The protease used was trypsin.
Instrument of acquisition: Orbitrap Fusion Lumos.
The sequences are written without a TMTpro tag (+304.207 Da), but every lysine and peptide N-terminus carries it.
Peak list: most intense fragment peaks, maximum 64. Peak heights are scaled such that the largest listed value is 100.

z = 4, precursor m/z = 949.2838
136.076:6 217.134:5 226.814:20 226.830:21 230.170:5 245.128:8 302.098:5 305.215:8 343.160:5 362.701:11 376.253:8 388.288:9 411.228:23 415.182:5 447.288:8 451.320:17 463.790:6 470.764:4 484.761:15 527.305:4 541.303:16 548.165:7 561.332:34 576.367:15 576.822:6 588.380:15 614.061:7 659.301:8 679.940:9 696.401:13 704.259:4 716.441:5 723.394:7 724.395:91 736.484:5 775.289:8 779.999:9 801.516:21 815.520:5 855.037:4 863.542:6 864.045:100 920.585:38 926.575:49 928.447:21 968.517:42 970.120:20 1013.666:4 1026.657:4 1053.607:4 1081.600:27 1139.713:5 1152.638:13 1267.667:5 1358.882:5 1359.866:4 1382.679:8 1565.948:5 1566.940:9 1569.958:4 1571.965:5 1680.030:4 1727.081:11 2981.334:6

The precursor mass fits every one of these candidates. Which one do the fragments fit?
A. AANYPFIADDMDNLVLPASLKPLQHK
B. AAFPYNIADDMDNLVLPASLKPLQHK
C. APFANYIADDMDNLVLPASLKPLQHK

Answer A: AANYPFIADDMDNLVLPASLKPLQHK. Compare the matched b and y ions: 26 for A, 24 for B and 23 for C.

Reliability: 99%
Ion assignments: 451.320 = y1 +K | 588.380 = y2 +H | 716.441 = y3 +Q | 926.575 = y5 +PL | 463.790 = y5²⁺ | 1358.882 = y6 +K | 679.940 = y6²⁺ | 736.484 = y7²⁺ +L | 779.999 = y8²⁺ +S | 815.520 = y9²⁺ +A | 1727.081 = y10 +P | 864.045 = y10²⁺ | 576.367 = y10³⁺ | 920.585 = y11²⁺ +L | 614.061 = y11³⁺ | 970.120 = y12²⁺ +V | 1026.657 = y13²⁺ +L | 376.253 = b1 +A | 447.288 = b2 +A | 561.332 = b3 +N | 724.395 = b4 +Y | 968.517 = b6 +PF | 1081.600 = b7 +I | 1152.638 = b8 +A | 1267.667 = b9 +D | 1382.679 = b10 +D | 855.037 = y10-H2O²⁺ | 696.401 = a4 | 1053.607 = a7 | 217.134 = PF-CO internal | 245.128 = PF internal | 302.098 = ADD internal | 343.160 = DNL internal | 415.182 = IADD internal | 659.301 = PFIADD internal | 801.516 = PASLK internal | 136.076 = imm. Y | 305.215 = whole tag